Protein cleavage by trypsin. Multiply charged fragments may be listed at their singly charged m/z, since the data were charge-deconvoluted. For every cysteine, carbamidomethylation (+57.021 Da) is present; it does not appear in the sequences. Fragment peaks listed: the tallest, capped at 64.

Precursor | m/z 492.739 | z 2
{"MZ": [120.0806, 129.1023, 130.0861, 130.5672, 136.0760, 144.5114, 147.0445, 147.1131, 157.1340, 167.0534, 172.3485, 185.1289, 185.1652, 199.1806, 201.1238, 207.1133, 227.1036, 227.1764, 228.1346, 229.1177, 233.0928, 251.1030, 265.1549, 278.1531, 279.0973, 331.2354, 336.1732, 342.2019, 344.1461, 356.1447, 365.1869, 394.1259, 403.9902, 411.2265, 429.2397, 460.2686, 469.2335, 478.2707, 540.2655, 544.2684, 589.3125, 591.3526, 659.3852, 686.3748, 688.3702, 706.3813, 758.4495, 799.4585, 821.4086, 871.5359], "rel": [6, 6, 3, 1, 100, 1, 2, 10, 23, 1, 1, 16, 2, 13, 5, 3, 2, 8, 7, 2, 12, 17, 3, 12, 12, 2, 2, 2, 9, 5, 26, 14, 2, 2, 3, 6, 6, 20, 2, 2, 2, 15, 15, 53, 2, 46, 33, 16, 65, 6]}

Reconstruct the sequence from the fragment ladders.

The precursor ion (m/z 492.739, charge 2+) has a neutral mass of 983.463 Da.

y series, C-terminal end first, starting from the mass of water plus a proton (19.018):
y1 147.1131: +128.0953 = K
y2 278.1531: +131.0400 = M
y3 365.1869: +87.0338 = S
y4 478.2707: +113.0838 = L/I
y5 591.3526: +113.0819 = L/I
y6 706.3813: +115.0287 = D
y7 821.4086: +115.0273 = D
Mass difference, last y ion to MH+: 163.06 = Y

b series, N-terminal end first, starting from the mass of a proton (1.007):
b2 279.0973: +278.0900 = a mass that would fit D + Y, or F + M, or M + M(+15.99)
b3 394.1259: +115.0286 = D

Answer: the peptide is YDDILSMK, with calculated mass 983.463 Da. These steps cannot tell L from I.

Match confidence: 0.99
Interpreted peaks:
129.1023  y1-H2O
130.0861  y1-NH3
136.0760  imm Y
147.1131  y1
199.1806  int(IL-CO)
201.1238  int(LS)
227.1764  int(IL)
229.1177  int(DI)
251.1030  a2
278.1531  y2
279.0973  b2
342.2019  int(DIL)
344.1461  int(DDI)
365.1869  y3
394.1259  b3
478.2707  y4
591.3526  y5
688.3702  y6-H2O
706.3813  y6
821.4086  y7